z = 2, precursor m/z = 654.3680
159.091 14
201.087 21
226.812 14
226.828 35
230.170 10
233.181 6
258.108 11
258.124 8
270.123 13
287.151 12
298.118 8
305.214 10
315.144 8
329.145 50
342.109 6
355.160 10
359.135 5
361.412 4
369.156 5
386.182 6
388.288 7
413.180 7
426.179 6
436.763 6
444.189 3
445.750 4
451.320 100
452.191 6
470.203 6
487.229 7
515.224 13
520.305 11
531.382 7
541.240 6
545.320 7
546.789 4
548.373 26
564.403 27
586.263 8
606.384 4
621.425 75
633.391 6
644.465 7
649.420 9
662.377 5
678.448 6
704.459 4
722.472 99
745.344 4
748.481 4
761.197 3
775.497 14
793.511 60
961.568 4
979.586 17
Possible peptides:
- AEQWATGLK[TMTpro] (prob. 0.99)
Mods: a TMTpro tag on K9; Chemical formula: C53[13C]7H95N13[15N]2O17; Theoretical neutral mass: 1306.7206 Da; Mass error: +0.7 ppm; Intensity explained: 69%; Backbone bonds with an ion: 7 of 8; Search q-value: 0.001; Stretches of unproven order: A1-E2
Matched peaks:
159.091 14 immonium W
201.087 21 b2
226.812 14 none
226.828 35 none
230.170 10 none
233.181 6 none
258.108 11 int EQ
258.124 8 int WA
270.123 13 none
287.151 12 int QW-28
298.118 8 none
305.214 10 tag ion
315.144 8 int QW
329.145 50 b3
342.109 6 none
355.160 10 none
359.135 5 none
361.412 4 none
369.156 5 none
386.182 6 int QWA
388.288 7 none
413.180 7 none
426.179 6 int EQW-18
436.763 6 none
444.189 3 int EQW
445.750 4 none
451.320 100 y1
452.191 6 none
470.203 6 none
487.229 7 a4
515.224 13 b4
520.305 11 none
531.382 7 none
541.240 6 none
545.320 7 y7-18^2
546.789 4 none
548.373 26 none
564.403 27 y2
586.263 8 b5
606.384 4 none
621.425 75 y3
633.391 6 none
644.465 7 none
649.420 9 none
662.377 5 none
678.448 6 none
704.459 4 y4-18
722.472 99 y4
745.344 4 none
748.481 4 none
761.197 3 none
775.497 14 y5-18
793.511 60 y5
961.568 4 none
979.586 17 y6

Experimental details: The proteins were cleaved with trypsin. Which instrument? Orbitrap Fusion Lumos.